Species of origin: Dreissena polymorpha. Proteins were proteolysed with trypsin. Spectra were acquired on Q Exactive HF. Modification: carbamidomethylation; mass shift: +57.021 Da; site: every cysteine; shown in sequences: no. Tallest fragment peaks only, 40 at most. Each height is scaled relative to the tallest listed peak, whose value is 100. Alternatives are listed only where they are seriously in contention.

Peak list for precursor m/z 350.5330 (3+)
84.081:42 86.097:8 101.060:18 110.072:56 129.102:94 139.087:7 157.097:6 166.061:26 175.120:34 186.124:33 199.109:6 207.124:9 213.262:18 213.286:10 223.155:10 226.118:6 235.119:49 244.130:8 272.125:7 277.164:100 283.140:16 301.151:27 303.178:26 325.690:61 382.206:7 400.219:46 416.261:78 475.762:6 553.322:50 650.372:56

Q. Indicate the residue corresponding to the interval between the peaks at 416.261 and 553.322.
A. Difference 137.061, in line with histidine (H) (residue mass 137.059).

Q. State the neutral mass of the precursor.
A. Result 1048.577 Da; calc: (m/z − 1.00728) × 3.

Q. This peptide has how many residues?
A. It contains 9 residues.

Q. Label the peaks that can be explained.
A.
- y1 +R, 175.12
- y2 +Q, 303.18
- y3 +I, 416.26
- y4 +H, 553.32
- y4^2, 277.16
- y5 +P, 650.37
- y5^2, 325.69
- y8^2 +GKD, 475.76
- b2 +VG, 157.10
- b4 +KD, 400.22
- b2-H2O, 139.09
- b4-H2O, 382.21
- a2, 129.10
- int. GK, 186.12
- int. PH-CO, 207.12
- int. PH, 235.12
- int. KD, 244.13
- int. GKD, 301.15
- imm(K-NH3), 84.08
- imm(L/I), 86.10
- imm(H), 110.07

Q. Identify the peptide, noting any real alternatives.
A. VGKDPHIQR (99%)

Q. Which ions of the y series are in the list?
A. y1, y2, y3, y4, y5 and y8.

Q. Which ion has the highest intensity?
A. The peak at m/z 277.164 is y4^2: the last 4 residues (HIQR), charge 2+.